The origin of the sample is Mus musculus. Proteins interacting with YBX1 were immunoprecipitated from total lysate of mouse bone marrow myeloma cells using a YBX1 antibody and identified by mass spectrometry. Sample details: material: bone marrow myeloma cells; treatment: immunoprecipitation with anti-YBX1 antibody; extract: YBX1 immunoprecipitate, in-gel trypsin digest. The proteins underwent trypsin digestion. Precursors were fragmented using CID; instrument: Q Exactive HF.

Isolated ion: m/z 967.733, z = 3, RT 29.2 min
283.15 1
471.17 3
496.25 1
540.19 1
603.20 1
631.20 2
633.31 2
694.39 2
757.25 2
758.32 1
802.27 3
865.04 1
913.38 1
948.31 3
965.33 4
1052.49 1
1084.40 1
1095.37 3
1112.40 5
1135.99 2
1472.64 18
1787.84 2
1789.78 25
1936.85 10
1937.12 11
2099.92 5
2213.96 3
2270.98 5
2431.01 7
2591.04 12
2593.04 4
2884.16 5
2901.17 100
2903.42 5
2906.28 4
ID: YFC[Carbamidomethyl]C[Carbamidomethyl]GNYFPGYPC[Carbamidomethyl]YGTNFHGTYR, probability 0.99
Modified residues: carbamidomethylation on C3, carbamidomethylation on C4 and carbamidomethylation on C13 | Elemental formula: C133H169N33O36S3 | Monoisotopic mass: 2900.1570 Da | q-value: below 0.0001
Interpreted peaks: precursor (2901.17); y15 (1789.78); y12 (1472.64); y21 (2591.04); y16 (1936.85); y20 (2431.01); y19 (2270.98); b8 (1112.40); y17 (2099.92); b7 (965.33); b8-17 (1095.37); b6 (802.27); y18 (2213.96); b7-17 (948.31); b3 (471.17); y19(2+) (1135.99); b4 (631.20); y5 (633.31); a2 (283.15); a8 (1084.40); y22(3+) (913.38); y4 (496.25); y9 (1052.49)